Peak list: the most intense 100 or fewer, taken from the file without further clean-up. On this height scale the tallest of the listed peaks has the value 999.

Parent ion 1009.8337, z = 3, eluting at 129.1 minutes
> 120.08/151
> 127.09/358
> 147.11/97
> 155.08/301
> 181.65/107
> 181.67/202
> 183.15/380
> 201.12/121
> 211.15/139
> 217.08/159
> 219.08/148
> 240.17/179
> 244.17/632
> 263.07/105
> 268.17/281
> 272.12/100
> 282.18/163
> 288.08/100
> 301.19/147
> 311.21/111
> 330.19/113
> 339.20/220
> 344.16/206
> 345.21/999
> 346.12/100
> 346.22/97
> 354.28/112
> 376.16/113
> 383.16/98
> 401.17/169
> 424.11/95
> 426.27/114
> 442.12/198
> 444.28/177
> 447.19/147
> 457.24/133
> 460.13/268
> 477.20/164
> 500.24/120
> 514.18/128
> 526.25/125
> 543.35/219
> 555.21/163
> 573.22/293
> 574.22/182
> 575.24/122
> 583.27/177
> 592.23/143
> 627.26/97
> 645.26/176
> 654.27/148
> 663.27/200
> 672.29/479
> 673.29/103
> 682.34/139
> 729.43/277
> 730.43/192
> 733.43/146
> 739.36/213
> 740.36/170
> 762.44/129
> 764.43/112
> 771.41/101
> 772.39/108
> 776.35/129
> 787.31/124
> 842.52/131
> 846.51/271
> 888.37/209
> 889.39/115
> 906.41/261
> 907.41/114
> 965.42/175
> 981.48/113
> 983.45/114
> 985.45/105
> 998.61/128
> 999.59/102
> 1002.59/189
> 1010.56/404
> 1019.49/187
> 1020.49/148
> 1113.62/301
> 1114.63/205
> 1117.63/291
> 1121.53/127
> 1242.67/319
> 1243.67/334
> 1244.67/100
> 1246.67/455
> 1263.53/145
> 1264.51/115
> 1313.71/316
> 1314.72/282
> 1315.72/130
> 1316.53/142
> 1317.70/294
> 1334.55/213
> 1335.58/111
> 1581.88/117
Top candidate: DGDGDLVDTLM[Oxidation]DAIGPLAEDGVIWVVTPK (confident)
Mods: oxidation on M11; Formula: C133H211N31O47S; Error: -0.1 ppm; Cleavages seen: 20 of 28; Protein: Uncharacterized protein Rv2239c (Rv2239c, P9WLG9); Species: Mycobacterium tuberculosis; Measured neutral mass: 3026.479 Da
Marked peaks: 147.11 y1, 244.17 y2, 268.17 int(IGP), 272.12 int(DGV), 282.18 int(PLA), 288.08 b3, 339.20 int(AIGP), 345.21 y3, 346.22 y3 M+1, 376.16 int(LM[Oxidation]D), 401.17 int(DGDL), 426.27 y4-H2O, 442.12 b5-H2O, 444.28 y4, 447.19 int(LM[Oxidation]DA), 460.13 b5, 477.20 int(DTLM[Oxidation]), 526.25 int(PLAED), 543.35 y5, 555.21 b6-H2O, 573.22 b6, 574.22 b6 M+1, 583.27 int(PLAEDG), 654.27 b7-H2O, 672.29 b7, 673.29 b7 M+1, 729.43 y6, 730.43 y6 M+1, 762.44 y14++, 787.31 b8, 842.52 y7, 888.37 b9, 983.45 b10-H2O, 998.61 y9, 1113.62 y10, 1114.63 y10 M+1, 1242.67 y11, 1243.67 y11 M+1, 1244.67 y11 M+2, 1263.53 b12, 1313.71 y12, 1314.72 y12 M+1, 1315.72 y12 M+2, 1316.53 b13-H2O, 1334.55 b13

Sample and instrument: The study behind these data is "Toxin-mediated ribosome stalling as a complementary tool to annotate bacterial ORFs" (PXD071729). The sample was prepared from Mycobacterium tuberculosis H37Rv. Digestion: trypsin. MS/MS acquired on Orbitrap Eclipse.